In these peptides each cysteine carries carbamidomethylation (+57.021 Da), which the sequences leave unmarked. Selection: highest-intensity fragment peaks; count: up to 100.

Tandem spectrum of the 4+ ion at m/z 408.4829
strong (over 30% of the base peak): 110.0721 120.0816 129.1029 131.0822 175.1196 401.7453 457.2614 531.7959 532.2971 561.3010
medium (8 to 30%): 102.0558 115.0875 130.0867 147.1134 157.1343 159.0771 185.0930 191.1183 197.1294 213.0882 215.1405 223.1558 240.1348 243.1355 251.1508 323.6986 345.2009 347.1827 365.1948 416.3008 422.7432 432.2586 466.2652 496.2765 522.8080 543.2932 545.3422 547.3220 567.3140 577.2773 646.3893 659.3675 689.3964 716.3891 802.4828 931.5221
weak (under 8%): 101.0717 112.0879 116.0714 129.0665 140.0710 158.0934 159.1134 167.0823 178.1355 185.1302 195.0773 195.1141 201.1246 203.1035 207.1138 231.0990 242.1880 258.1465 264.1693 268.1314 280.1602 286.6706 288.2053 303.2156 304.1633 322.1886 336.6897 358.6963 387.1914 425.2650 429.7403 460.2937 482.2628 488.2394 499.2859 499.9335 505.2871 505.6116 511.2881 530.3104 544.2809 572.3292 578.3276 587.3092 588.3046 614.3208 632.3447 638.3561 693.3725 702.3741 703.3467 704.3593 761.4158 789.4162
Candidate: VKETELELKEKER
Estimated probability: 99%
Mods: none | Formula: C70H123N19O25 | Calculated monoisotopic mass: 1629.8938 Da | Precursor mass error: +5.4 ppm | Intensity explained: 31% | Precursor neutral mass: 1629.902 Da
Annotated peaks:
102.06  imm. E
112.09  imm. R-NH3
158.09  y1-NH3
175.12  y1
304.16  y2
336.69  y5-NH3²⁺
345.20  y5²⁺
387.19  int. EKE
401.75  y6²⁺
432.26  y3
457.26  y7-H2O²⁺
466.27  y7²⁺
488.24  int. KETE
511.29  y12³⁺
522.81  y8²⁺
543.29  y4-H2O
544.28  y4-NH3
561.30  y4
578.33  y9-H2O²⁺
587.31  b5
689.40  y5
693.37  y11-H2O²⁺
702.37  y11²⁺
802.48  y6
931.52  y7

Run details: Sample from Homo sapiens. Sample details: material: cell line; strain: OVCA433. The peptides come from proteins digested with trypsin. MS/MS fragmentation: HCD.